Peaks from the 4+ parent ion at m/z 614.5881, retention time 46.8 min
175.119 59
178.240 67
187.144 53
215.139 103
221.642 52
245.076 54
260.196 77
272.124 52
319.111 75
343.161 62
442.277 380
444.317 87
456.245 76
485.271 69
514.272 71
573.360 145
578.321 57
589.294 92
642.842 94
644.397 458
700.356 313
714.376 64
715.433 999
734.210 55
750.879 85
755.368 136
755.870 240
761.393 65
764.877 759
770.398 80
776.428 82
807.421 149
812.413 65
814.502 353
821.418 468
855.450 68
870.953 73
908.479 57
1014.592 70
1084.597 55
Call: KNLETQKEIAEDELVAAEALLK (0.99)
PTMs: none
Elemental formula: C107H183N27O38
Monoisotopic mass: 2454.3217 Da
Precursor error: +0.6 ppm
Bond coverage: 14 of 21
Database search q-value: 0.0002
From protein: Laminin subunit alpha-2 (LAMA2, P24043)
Species: Homo sapiens
Ion assignments:
187.14: y3^2
245.08: internal ED
260.20: y2
272.12: internal AAE
343.16: internal AAEA
444.32: y4
485.27: b4
573.36: y5
578.32: b10^2
642.84: b11^2
644.40: y6
700.36: b12^2
714.38: b6
715.43: y7
755.87: b13-18^2
764.88: b13^2
812.41: b14-18^2
814.50: y8
821.42: b14^2
870.95: b15^2
1084.60: b9

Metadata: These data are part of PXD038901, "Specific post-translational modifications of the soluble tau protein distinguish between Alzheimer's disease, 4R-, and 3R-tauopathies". The biological material was derived from Homo sapiens. Conditions of this sample: material: post mortem brain cortex. Peptides were generated by digestion with trypsin. Instrument: Orbitrap Fusion Lumos; fragmentation: HCD.